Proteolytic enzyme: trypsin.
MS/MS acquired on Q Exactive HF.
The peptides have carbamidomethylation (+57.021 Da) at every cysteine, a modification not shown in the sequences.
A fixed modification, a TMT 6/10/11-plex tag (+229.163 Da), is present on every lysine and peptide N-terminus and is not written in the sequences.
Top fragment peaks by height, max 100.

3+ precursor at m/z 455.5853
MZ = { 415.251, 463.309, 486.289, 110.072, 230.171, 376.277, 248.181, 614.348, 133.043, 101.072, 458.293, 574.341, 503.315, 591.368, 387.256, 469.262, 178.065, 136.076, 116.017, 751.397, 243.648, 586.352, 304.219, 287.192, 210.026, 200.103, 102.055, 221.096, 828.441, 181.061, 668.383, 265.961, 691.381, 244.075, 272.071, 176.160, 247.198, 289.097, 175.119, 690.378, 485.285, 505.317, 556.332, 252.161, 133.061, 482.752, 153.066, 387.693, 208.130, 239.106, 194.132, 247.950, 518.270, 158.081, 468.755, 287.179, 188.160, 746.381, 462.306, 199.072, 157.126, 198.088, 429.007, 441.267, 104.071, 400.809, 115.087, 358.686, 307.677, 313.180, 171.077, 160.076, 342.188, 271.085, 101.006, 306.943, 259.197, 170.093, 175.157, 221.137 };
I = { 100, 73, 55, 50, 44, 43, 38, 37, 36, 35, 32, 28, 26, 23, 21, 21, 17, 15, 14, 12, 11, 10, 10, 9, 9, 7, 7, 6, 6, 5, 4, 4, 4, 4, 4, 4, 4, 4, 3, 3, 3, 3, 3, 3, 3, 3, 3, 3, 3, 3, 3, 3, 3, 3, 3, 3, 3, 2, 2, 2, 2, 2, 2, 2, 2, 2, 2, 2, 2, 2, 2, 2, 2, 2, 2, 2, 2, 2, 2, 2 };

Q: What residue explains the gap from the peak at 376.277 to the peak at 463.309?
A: Taking the difference yields 87.032, in agreement with serine (S), residue mass 87.032.

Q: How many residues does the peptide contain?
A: 8 residues long.

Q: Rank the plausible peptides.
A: GQAQCQSK (confident)

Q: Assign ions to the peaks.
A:
101.07 imm(Q)
133.04 imm(C(cam))
200.10 int. QA
230.17 whole tag
259.20 a1
287.18 y3-H2O++
287.19 b1
289.10 int. QC
376.28 y1
387.26 a2
415.25 b2
458.29 a3
463.31 y2
469.26 b3-NH3
486.29 b3
574.34 y3-NH3
586.35 a4
591.37 y3
614.35 b4
751.40 y4

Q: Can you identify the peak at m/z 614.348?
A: Identity of m/z 614.348: b4 - the first 4 residues (GQAQ), charge 1+.